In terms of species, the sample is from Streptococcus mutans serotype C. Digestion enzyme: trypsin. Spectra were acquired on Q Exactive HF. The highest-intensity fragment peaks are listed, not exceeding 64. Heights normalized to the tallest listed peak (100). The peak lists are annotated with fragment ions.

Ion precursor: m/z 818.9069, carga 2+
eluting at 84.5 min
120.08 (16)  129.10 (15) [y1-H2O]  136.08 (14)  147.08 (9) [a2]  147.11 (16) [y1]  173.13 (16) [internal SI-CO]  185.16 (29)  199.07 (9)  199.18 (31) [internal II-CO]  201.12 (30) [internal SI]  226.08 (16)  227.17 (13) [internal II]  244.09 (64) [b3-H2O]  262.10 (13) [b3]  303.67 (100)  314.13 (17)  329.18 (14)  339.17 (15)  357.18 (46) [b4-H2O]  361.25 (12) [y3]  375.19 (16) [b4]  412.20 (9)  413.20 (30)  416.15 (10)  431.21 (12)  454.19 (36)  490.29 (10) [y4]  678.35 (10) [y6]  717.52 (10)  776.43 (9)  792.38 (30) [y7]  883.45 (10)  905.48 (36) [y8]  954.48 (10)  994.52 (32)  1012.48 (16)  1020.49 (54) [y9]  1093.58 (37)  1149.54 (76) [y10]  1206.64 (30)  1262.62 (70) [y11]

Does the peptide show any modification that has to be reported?
No.

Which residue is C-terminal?
K (lysine).

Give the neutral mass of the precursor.
1635.799 Da, where the mass equals 2 times (m/z − 1.00728).

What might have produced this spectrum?
SSSIIEDINGMETIK
ID confidence: 0.99
Other contenders: none

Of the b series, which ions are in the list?
b3 and b4.

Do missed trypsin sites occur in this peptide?
None were missed.